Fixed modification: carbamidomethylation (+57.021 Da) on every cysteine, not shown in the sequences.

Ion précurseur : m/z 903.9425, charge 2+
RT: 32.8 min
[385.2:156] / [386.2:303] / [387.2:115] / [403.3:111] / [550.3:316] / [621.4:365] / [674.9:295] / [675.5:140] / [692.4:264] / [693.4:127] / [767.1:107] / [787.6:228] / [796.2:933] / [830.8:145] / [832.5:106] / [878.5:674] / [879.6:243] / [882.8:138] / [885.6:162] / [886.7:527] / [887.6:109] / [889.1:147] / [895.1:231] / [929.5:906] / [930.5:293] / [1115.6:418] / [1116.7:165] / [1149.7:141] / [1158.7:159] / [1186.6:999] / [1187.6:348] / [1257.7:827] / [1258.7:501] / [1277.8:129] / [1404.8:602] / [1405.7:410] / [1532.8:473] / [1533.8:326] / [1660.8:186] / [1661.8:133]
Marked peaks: 403.3 = y3 | 550.3 = y4 | 621.4 = y5 | 692.4 = y6 | 878.5 = y7 | 1149.7 = y9 | 1277.8 = y10 | 674.9 = y11^2 | 796.2 = y13^2 | 929.5 = b8 | 1115.6 = b9 | 1186.6 = b10 | 1257.7 = b11 | 1404.8 = b12 | 1532.8 = b13 | 767.1 = b13^2 | 1660.8 = b14 | 385.2 = y3-H2O | 895.1 = p-H2O^2 | 693.4 = y6 isotope | 879.6 = y7 isotope | 930.5 = b8 isotope | 1116.7 = b9 isotope | 1187.6 = b10 isotope | 1258.7 = b11 isotope | 1405.7 = b12 isotope | 1533.8 = b13 isotope | 1661.8 = b14 isotope
ID: SELEAQRDWAAFQQK (near certain, 99%)
Mods: none
Chemical formula: C79H119N23O26
Precursor error: +0.4 ppm
Bonds covered: 11 of 14
Protein match: Uncharacterized protein (Tb11.01.2620, Q383J4)
Protein positions: 109-123
Neutral mass: 1805.870 Da
Residues the ladder does not order: S1-E2, L3-E4, R7-D8

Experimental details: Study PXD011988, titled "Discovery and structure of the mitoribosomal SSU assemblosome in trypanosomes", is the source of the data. Sampled organism(s): Trypanosoma brucei brucei TREU927. Conditions of this sample: strain: TREU927; material: affinity-purified mitoribosomal small subunit assembly intermediate. Protease: trypsin. The instrument was LTQ Orbitrap Elite. Fragment masses are of low resolution, good to about 0.5 m/z.